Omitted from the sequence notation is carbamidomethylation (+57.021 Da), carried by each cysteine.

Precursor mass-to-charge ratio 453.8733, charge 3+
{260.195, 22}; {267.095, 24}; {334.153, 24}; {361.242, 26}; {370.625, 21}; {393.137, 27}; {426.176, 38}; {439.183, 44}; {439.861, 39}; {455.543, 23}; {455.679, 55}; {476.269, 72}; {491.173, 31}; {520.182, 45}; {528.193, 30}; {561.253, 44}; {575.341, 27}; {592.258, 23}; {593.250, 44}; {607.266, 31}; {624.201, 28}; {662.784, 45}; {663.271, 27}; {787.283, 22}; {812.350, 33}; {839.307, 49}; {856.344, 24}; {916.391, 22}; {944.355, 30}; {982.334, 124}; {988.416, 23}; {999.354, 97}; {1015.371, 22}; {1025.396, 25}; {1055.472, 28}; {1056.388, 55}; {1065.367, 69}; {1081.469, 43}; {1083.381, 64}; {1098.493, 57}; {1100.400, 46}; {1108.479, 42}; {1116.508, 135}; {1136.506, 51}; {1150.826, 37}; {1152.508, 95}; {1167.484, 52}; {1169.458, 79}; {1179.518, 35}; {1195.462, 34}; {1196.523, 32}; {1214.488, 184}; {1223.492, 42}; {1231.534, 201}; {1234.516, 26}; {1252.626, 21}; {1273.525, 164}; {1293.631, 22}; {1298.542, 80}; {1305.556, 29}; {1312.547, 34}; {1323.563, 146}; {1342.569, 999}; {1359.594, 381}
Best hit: QDSLSSEVDTLK with a potassium ion in place of a proton (+37.956 Da) (unlocalised), probability 90%
From protein: Golgin subfamily A member 3 (GOLGA3, Q08378)
Protein positions: 463-474
Marked peaks:
y2: 260.195
y3: 361.242
y4: 476.269
y5: 575.341
y8: 916.391
y10: 1116.508
y11: 1231.534
b9: 999.354
b10: 1100.400
y7-NH3: 812.350
y10-H2O: 1098.493
y11-NH3: 1214.488
y11-H2O^2: 607.266
b9-NH3: 982.334
b10-NH3: 1083.381
b11-H2O: 1195.462
precursor: 1359.594

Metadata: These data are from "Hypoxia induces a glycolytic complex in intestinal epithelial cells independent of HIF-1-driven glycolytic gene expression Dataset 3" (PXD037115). Derived from Homo sapiens. The protein sample was treated with trypsin for digestion. The peptides were measured on Q Exactive. Note that fragments of known charge are reported as if singly charged.